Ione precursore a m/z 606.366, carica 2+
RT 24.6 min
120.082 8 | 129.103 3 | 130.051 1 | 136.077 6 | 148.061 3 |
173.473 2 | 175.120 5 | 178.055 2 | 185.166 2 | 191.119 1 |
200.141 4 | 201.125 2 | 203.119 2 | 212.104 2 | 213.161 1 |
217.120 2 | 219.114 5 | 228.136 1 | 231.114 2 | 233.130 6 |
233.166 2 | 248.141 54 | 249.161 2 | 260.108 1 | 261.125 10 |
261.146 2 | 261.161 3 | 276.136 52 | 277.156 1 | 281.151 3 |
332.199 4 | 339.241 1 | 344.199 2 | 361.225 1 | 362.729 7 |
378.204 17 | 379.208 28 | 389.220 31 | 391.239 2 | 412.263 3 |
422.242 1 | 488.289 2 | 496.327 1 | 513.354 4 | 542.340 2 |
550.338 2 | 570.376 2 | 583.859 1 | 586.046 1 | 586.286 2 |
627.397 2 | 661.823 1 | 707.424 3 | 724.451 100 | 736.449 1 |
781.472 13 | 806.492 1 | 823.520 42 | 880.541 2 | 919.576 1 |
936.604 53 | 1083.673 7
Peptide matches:
  [Carbamidomethyl]-AFIVPNPLKR (likely, 80%)
Observed mass: 1210.717 Da
Assigned peaks: y6 = 724.451; a2 = 248.141; y8 = 936.604; b2 = 276.136; y7 = 823.520; b3 = 389.220; imm(F) = 120.082; y6++ = 362.729; y9 = 1083.673; y1 = 175.120; y4 = 513.354; y7++ = 412.263; y6-NH3 = 707.424; int FI = 261.161; y9++ = 542.340; y5 = 627.397; int IV-CO = 185.166; int PN = 212.104; b4 = 488.289; int FI-CO = 233.166; int PNPLK = 550.338; y4-NH3 = 496.327; a3 = 361.225; y8-NH3 = 919.576; int IV = 213.161; y7-NH3 = 806.492; int PLK = 339.241; int PNPL = 422.242

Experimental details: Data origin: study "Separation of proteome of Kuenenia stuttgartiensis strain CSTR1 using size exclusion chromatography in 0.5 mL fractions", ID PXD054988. The sample was taken from Candidatus Kuenenia stuttgartensis. Sample conditions: run type: fraction series; strain: CSTR1; material: cell extract; extract: size exclusion fraction F3 (0.5 mL); fraction: F3. The digest was prepared with trypsin. The peptide ions were fragmented by HCD; the mass spectrometer was Orbitrap Fusion.